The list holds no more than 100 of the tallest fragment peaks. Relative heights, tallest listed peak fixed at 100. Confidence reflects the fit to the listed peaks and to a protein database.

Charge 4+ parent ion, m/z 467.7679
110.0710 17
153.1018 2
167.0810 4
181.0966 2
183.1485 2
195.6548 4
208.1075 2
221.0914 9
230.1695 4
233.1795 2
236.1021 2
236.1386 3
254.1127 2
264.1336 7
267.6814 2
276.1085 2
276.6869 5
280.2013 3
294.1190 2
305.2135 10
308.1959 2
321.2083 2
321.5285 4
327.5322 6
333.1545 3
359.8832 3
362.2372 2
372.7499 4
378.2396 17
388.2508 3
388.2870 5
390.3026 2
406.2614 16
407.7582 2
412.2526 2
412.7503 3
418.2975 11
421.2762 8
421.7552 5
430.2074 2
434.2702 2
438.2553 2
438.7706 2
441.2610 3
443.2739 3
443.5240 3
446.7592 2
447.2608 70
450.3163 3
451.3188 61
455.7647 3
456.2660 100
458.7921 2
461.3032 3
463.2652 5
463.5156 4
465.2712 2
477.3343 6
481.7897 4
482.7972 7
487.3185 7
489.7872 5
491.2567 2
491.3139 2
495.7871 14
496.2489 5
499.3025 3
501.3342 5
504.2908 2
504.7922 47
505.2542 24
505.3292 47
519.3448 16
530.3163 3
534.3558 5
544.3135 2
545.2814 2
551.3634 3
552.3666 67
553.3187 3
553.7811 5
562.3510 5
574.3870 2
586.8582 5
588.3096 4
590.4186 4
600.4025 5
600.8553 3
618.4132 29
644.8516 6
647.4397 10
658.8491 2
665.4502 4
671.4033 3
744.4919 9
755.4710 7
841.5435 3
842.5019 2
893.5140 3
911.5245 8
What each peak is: y1 (451.32); y2 (552.37); y2^2+ (276.69); y3 (665.45); b1 (418.30); b2 (519.34); b3 (618.41); b4 (755.47); b4^2+ (378.24); b5 (842.50); b5^2+ (421.76); b6^2+ (505.25); b7^2+ (553.78); b9^2+ (658.85); y2-18 (534.36); y2-18^2+ (267.68); y3-18 (647.44); y4-18 (744.49); y4-18^2+ (372.75); y5-18 (841.54); y5-18^2+ (421.28); b2-18 (501.33); b3-18 (600.40); b5-18^2+ (412.75); b6-98 (911.52); b6-98^2+ (456.27); b6-18^2+ (496.25); b7-98^2+ (504.79); b8-98^2+ (553.32); a1 (390.30); a3 (590.42); parent-98^4+ (443.27); parent-18^4+ (463.27); parent-17^4+ (463.52); int(PPL) (308.20); imm. H (110.07); intact tag (305.21); parent-98^4+ iso1 (443.52)
Likeliest peptide: (tmtpro)-ITVHSS(ph)PPLTK(tmtpro)
Confidence in the match: 0.95
Chemical formula: C69[13C]14H141N16[15N]4O25P; Calculated monoisotopic mass: 1867.0465 Da; Bonds covered: 10 of 10; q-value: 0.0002; Order taken from the database: none

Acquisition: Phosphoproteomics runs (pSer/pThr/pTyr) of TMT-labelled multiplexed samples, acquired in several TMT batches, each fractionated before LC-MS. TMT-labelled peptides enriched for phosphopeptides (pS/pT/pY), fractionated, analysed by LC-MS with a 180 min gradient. Recorded for this sample: fraction: 1. Peptides were generated by digestion with trypsin. Fragmentation used: HCD.